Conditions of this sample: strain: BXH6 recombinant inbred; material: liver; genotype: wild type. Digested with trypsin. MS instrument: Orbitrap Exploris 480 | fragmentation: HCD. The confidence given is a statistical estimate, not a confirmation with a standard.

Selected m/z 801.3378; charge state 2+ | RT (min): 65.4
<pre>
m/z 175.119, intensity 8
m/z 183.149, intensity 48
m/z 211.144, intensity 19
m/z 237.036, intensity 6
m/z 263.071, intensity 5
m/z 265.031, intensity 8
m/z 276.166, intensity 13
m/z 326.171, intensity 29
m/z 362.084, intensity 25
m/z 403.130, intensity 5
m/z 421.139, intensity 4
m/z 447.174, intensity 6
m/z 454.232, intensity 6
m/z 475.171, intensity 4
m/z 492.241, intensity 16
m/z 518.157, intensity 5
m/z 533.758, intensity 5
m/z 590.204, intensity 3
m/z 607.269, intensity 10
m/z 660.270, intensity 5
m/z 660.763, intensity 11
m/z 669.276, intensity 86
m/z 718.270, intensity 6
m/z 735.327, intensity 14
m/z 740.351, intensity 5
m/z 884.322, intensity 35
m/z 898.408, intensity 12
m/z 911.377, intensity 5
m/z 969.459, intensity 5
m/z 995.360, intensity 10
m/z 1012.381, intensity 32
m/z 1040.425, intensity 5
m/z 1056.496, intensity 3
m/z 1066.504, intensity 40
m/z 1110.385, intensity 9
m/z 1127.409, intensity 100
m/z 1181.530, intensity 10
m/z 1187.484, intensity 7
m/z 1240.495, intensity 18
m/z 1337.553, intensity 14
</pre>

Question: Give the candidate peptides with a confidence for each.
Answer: DGTM[+15.9949]DPAGTC[+45.9877]TTLTR
Probability correct: 0.99

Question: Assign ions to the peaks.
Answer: 175.119 (y1), 276.166 (y2), 740.351 (y6), 898.408 (y8), 969.459 (y9), 1066.504 (y10), 533.758 (y10++), 1181.530 (y11), 421.139 (b4), 403.130 (b4-H2O), 518.157 (b5-H2O)